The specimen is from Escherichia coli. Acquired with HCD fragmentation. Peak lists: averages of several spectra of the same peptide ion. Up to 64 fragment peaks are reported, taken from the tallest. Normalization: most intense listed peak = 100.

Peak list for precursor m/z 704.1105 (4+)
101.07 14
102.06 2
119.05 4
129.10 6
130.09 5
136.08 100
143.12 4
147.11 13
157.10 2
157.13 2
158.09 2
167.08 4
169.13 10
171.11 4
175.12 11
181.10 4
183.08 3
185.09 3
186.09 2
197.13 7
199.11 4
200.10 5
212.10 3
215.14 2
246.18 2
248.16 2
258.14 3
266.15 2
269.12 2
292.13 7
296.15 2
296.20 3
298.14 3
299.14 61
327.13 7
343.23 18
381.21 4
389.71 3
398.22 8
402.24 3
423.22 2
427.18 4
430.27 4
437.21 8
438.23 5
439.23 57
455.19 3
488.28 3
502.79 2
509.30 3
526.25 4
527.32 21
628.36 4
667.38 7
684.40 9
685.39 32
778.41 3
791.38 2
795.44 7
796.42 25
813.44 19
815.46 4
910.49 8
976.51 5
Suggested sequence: AQPEAEVVAQPEPVVEETPEPVAIER (0.60)
Ions assigned: immonium Q (101.07); immonium E (102.06); y1-NH3 (158.09); y1 (175.12); b2-NH3 (183.08); b2 (200.10); y7-H2O++ (398.22); y4 (488.28); y6-NH3 (667.38); y6 (684.40); y7-H2O (795.44); y7-NH3 (796.42); y7 (813.44); y8 (910.49)